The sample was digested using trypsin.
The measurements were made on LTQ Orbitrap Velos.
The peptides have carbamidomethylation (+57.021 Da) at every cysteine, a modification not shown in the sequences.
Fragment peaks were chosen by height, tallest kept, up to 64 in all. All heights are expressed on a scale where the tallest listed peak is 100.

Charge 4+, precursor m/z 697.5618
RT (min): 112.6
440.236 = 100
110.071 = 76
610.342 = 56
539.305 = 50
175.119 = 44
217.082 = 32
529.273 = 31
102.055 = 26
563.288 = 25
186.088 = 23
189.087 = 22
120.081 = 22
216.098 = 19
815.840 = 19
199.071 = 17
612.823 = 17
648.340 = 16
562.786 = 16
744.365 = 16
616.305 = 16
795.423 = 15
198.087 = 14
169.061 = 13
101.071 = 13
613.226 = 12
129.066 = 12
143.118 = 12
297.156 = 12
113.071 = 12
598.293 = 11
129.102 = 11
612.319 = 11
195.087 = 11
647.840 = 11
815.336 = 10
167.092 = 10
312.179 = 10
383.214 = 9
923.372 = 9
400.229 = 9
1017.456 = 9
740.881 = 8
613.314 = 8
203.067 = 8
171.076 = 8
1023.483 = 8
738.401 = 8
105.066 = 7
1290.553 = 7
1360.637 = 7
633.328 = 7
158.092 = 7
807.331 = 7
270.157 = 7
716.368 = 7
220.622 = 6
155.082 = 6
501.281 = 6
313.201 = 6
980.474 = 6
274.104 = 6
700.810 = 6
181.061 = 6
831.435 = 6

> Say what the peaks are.
y1 +R = 175.119, y2 +H = 312.179, y3 +A = 383.214, y4 +G = 440.236, y4^2 = 220.622, y5 +V = 539.305, y5^2 = 270.157, y6 +A = 610.342, y7 +Q = 738.401, y8 +G = 795.423, y13 = 1360.637, b3 +RGV = 313.201, b4 +S = 400.229, b5 +E = 529.273, b6 +S = 616.305, b7 +Q = 744.365, b10 +ASD = 1017.456, b13 +SEG = 1290.553, b16^2 +HSD = 815.336, y1-NH3 = 158.092, b6-H2O = 598.293, a5 = 501.281, a7 = 716.368, internal GA = 129.066, internal GH-CO = 167.092, internal GQ = 186.088, internal SE-CO = 189.087, internal GH = 195.087, internal SQ-H2O = 198.087, internal SE-H2O = 199.071, internal SD = 203.067, internal SQ = 216.098, internal SE = 217.082, internal ASD = 274.104, imm Q = 101.071, imm E = 102.055, imm H = 110.071, imm F = 120.081, b16^2 iso1 = 815.840

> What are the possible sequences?
RGVSESQASDSEGHSDFSEGQAVGAHR
Conf.: almost certain

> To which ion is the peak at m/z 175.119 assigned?
m/z 175.119: y1, the last residue (R), charge 1+.

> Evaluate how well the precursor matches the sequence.
The calculated m/z equals 697.5633; accordingly, the error equals -2.1 ppm.

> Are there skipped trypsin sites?
1 altogether: after R1.

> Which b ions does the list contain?
b3, b4, b5, b6, b7, b10, b13 and b16.